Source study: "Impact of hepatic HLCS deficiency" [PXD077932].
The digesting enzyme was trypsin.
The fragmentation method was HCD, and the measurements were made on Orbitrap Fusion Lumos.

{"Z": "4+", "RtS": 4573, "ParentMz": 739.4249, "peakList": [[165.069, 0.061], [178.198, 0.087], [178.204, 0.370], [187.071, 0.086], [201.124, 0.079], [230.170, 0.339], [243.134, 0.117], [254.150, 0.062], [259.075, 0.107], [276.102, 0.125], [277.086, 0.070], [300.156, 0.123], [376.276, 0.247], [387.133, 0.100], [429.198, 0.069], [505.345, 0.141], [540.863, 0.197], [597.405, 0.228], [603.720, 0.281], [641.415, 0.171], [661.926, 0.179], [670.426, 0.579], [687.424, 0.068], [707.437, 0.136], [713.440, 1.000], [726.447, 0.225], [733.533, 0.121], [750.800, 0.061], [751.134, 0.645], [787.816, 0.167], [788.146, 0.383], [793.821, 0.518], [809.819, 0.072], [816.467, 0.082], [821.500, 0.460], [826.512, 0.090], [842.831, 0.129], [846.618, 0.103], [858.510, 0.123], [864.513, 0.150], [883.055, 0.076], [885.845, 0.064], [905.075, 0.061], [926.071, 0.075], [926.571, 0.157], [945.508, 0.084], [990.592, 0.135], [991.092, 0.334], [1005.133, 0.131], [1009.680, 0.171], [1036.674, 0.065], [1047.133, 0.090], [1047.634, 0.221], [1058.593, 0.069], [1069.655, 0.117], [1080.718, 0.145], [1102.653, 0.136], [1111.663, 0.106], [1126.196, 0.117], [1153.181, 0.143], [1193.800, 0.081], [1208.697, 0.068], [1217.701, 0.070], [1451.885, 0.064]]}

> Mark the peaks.
b(2)+ 187.071; int SL 201.124; intact tag 230.170; int LE 243.134; int EM[Oxidation]-H2O 259.075; int M[Oxidation]Q 276.102; int EM[Oxidation] 277.086; b(3)+ 300.156; y(1)+ 376.276; b(4)+ 429.198; y(4)++ 505.345; y(5)++ 540.863; y(6)++ 597.405; y(9)+++ 603.720; y(10)+++ 641.415; y(7)++ 661.926; y(11)+++ 670.426; int ESLK[TMT6plex] 687.424; y(12)+++ 713.440; y(8)++ 726.447; y(2)+ 733.533; y(13)+++ 751.134; y(14)+++ 793.821; y(15)+++ 842.831; y(3)+ 846.618; y(16)+++ 885.845; y(9)++ 905.075; y(11)++ 1005.133; y(4)+ 1009.680; y(12)++ 1069.655; y(5)+ 1080.718; y(13)++ 1126.196; y(6)+ 1193.800; y(8)+ 1451.885

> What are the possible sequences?
ADLEM[Oxidation]QIESLK[TMT6plex]EELAYLK[TMT6plex]K[TMT6plex]
Confidence: confident, 99%

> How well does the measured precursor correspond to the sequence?
The calculated m/z comes out at 739.4236, for an error of +1.7 ppm.

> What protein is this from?
Keratin, type I cytoskeletal 14 (Krt14, Q61781), residues 239 to 257; it is shared, with other genes numbering 1.

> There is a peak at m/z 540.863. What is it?
m/z 540.863 is assigned as y(5)++, that is, the last 5 residues (AYLKK), charge 2+.

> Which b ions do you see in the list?
b2, b3 and b4.